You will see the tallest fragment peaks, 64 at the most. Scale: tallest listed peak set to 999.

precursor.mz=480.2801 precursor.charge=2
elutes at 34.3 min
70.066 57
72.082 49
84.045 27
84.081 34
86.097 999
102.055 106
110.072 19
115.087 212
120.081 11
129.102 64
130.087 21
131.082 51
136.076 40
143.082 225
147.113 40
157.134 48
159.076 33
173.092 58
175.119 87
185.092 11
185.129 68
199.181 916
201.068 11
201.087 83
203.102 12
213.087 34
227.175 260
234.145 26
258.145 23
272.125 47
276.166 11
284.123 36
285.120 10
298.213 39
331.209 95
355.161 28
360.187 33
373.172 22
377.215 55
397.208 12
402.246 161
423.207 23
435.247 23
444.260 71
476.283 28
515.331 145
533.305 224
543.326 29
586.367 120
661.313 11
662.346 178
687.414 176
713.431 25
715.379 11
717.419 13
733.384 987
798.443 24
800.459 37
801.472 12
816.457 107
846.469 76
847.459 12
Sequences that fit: {"LIAEGVTTR": "secure"}
Formula: C41H74N12O14; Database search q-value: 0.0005; Order not shown by the fragments: none
Annotation: {"72.082": "immonium V", "84.045": "immonium E-H2O", "86.097": "immonium L/I", "102.055": "immonium E", "157.134": "internal IA-CO", "173.092": "internal AE-CO", "175.119": "y1", "185.092": "internal TT-H2O", "185.129": "internal IA", "199.181": "a2", "201.087": "internal AE", "203.102": "internal TT", "227.175": "b2", "258.145": "internal GVT", "276.166": "y2", "298.213": "b3", "360.187": "y3-NH3", "377.215": "y3", "476.283": "y4", "533.305": "y5", "662.346": "y6", "715.379": "y7-H2O", "733.384": "y7", "846.469": "y8"}
Further peaks fit a co-eluting peptide: AAETALAGVR, 2+, precursor 479.77. Ions: b2 143.082, b3 272.125, y3 331.209, b4 373.172, y4 402.246, y5 515.331, y6 586.367, y7 687.414, y8 816.457

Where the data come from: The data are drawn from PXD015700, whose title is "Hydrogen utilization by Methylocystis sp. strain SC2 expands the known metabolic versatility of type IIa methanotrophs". The origin of the sample is Methylocystis hydrogenophila. Conditions of this sample: strain: SC2; material: cells. Protein digestion was performed with trypsin. Acquired on Q Exactive.